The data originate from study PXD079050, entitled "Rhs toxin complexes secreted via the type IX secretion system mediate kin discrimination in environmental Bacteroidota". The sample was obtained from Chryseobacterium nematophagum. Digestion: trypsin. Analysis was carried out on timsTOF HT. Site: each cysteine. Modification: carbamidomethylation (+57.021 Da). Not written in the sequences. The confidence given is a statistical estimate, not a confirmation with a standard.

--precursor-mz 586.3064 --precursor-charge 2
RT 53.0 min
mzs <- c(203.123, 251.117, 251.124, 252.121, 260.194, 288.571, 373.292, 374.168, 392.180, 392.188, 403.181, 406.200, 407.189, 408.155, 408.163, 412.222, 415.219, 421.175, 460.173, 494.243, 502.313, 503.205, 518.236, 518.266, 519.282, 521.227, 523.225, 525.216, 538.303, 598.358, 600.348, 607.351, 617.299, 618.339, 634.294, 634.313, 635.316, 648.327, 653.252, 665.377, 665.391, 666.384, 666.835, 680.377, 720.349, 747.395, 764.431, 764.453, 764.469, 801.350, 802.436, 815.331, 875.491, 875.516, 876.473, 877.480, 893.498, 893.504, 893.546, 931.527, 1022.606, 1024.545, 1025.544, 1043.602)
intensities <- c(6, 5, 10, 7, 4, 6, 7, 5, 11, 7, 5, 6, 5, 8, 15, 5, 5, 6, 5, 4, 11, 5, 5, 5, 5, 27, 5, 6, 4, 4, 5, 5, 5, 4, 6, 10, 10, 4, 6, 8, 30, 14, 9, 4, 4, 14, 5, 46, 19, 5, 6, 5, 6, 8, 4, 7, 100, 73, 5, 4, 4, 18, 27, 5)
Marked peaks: a2 (251.124) | y2 (260.194) | internal EVY (392.180) | internal YEL (406.200) | b3 (408.163) | internal YELL (519.282) | internal EVYE (521.227) | internal MEVY (523.225) | y5 (665.391) | y6 (764.453) | y7-H2O (875.491) | y7-NH3 (876.473) | y7 (893.498) | y8 (1024.545)
Proposed sequence: FMEVYELLK
Match confidence: 99%
Calculated mass: 1170.5995 Da
Protein's organism: Chryseobacterium nematophagum